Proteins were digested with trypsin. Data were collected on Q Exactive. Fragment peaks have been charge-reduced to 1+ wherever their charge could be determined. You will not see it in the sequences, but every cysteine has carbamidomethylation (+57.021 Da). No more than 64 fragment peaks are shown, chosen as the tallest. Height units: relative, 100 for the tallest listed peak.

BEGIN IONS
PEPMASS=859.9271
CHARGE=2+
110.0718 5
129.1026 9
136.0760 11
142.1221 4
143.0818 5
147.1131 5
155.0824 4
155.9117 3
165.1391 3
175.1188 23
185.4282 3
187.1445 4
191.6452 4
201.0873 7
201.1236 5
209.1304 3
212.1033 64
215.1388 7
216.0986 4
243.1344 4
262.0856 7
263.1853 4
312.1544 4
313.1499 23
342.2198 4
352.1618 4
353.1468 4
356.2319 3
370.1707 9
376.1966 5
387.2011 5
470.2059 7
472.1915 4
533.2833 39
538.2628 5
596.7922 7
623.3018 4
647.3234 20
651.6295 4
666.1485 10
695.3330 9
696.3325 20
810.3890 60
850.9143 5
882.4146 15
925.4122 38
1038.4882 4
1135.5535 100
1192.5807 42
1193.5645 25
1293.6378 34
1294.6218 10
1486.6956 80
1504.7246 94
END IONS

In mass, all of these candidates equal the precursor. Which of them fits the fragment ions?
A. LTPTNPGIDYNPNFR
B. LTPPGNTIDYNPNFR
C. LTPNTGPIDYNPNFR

Option C: LTPNTGPIDYNPNFR.

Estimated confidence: 0.99
Peak assignments: y1+ 175.12, y4+ 533.28, y5+ 647.32, y6+ 810.39, y7+ 925.41, y8+ 1038.49, y9+ 1135.55, y10+ 1192.58, y10++ 596.79, y11+ 1293.64, y13+ 1504.72, b2+ 215.14, y12-H2O++ 695.33, y13-H2O+ 1486.70, a2+ 187.14, prec-H2O++ 850.91, internal GP 155.08, internal PN 212.10, internal NT 216.10, internal TPN 313.15, internal PNTG 370.17, immonium Y 136.08